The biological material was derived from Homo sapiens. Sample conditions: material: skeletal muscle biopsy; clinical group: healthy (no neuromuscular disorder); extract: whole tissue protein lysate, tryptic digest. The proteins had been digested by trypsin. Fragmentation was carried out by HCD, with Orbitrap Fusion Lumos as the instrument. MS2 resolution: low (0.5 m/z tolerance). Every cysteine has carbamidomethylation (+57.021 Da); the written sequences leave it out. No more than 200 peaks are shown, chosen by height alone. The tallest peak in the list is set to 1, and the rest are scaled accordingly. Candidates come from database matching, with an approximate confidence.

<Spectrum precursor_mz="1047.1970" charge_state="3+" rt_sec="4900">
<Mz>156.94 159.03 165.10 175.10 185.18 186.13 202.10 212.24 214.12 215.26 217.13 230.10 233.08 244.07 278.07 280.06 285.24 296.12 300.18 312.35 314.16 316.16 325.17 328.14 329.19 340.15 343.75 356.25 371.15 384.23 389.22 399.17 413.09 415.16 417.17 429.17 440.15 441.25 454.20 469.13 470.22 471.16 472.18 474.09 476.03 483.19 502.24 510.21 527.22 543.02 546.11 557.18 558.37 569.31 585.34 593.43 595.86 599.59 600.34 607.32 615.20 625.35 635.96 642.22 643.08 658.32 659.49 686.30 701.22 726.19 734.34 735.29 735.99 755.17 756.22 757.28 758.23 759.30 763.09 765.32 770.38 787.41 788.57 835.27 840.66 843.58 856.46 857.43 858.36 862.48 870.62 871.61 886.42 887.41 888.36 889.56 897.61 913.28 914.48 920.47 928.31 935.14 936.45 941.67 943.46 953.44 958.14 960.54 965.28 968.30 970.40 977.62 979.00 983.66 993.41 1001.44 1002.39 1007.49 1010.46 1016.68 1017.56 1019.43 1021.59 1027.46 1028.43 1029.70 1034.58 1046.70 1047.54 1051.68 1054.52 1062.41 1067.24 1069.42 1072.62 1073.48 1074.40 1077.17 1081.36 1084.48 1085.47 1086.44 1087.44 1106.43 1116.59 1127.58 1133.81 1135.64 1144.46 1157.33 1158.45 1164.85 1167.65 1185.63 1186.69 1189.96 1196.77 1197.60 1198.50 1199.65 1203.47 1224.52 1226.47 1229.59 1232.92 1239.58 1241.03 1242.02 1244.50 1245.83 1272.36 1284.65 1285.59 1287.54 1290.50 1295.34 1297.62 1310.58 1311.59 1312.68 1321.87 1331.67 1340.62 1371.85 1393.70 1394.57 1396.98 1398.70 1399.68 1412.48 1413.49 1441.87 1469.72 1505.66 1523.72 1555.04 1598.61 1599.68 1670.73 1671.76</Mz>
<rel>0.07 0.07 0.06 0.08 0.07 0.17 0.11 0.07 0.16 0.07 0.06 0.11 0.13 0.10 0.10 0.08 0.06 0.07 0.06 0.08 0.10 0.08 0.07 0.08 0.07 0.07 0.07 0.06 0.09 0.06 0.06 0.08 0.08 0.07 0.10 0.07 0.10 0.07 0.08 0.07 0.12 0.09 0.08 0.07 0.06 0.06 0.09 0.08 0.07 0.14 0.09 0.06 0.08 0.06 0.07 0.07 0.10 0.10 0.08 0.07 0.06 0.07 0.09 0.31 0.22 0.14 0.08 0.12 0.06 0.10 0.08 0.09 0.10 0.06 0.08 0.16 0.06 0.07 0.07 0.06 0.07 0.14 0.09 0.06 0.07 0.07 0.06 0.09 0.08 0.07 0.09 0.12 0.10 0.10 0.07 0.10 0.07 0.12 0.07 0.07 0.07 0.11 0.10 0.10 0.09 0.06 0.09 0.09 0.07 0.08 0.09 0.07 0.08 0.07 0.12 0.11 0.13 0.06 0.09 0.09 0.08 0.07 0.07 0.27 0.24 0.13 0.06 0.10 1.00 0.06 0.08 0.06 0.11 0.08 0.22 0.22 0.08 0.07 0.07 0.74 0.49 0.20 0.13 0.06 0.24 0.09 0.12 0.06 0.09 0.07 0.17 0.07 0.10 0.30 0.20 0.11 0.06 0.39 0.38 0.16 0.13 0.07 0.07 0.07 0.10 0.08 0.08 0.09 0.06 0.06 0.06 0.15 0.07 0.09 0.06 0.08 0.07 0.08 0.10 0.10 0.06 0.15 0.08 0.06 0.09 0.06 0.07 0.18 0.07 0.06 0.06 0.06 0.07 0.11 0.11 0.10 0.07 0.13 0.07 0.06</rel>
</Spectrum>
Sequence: SDITKLEVDAIVNAAN(+0.98)SSLLGGGGVDGCIHR
ID confidence: leaning
Precursor neutral mass: 3138.569 Da
Interpreted peaks: 175.10 is y1 or a2, 316.16 is b3, 399.17 is b4-H2O, 417.17 is b4, 585.34 is y4, 642.22 is y5, 658.32 is b6, 757.28 is y6, 758.23 is y6 13C, 787.41 is b7, 788.57 is b7 13C, 856.46 is y7, 871.61 is y18++, 886.42 is b8, 953.44 is y9-NH3, 970.40 is y9, 1001.44 is b9, 1010.46 is y10-NH3, 1027.46 is y10, 1034.58 is y21++, 1054.52 is b10-H2O, 1072.62 is b10, 1084.48 is y11, 1085.47 is y11 13C, 1127.58 is y23++, 1167.65 is b11-H2O, 1185.63 is b11, 1186.69 is b11 13C, 1197.60 is y12, 1284.65 is b12, 1285.59 is b12 13C, 1310.58 is y13, 1398.70 is b13, 1399.68 is b13 13C, 1599.68 is y16, 1670.73 is y17, 1671.76 is y17 13C